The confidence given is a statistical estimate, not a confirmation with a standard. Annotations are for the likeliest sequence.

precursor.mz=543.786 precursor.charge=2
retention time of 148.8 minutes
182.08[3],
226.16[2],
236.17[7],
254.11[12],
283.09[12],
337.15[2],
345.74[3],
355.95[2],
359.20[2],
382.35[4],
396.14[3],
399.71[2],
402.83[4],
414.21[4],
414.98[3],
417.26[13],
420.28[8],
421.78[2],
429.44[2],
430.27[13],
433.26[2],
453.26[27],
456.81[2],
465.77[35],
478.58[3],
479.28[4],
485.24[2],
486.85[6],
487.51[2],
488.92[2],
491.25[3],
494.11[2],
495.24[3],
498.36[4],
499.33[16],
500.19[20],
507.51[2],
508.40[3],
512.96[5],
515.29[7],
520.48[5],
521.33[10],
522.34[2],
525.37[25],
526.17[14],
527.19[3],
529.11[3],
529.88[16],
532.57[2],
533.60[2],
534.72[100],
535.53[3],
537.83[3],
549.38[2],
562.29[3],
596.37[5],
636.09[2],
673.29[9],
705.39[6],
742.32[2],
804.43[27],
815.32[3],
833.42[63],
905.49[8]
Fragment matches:
182.08,y1 +Y
283.09,y2 +T
359.20,b1 +[TMT6plex]-E
705.39,b4 +QAF
804.43,b5 +V
905.49,b6 +T
534.72,p-H2O²⁺
Rank 1: [TMT6plex]-EQAFVTY
Probability correct: 98%
Mods: a TMT 6/10/11-plex tag on the N-terminus
Monoisotopic mass: 1085.5596 Da
Share of listed intensity explained: 28%
Bonds covered: 4 of 6
Protein: Macrophage mannose receptor 1 (Mrc1, D3ZD31)
Taxon: Rattus norvegicus
Observed mass: 1085.557 Da
Termini: one end was not made by the enzyme

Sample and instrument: The sample originates from Rattus norvegicus. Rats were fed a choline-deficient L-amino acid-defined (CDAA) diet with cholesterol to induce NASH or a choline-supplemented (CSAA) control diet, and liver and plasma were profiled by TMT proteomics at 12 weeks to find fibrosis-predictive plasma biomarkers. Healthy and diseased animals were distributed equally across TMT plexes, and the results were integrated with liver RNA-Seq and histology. Recorded for this sample: strain: Han Wistar (RjHan:WI); time: 12 weeks on diet; diet: CDAA and CSAA animals mixed in one TMT plex. Digestion enzyme: trypsin. How were the spectra acquired? On Orbitrap Fusion Lumos, using CID. Fragments were measured at unit resolution, so match them within 0.5 m/z.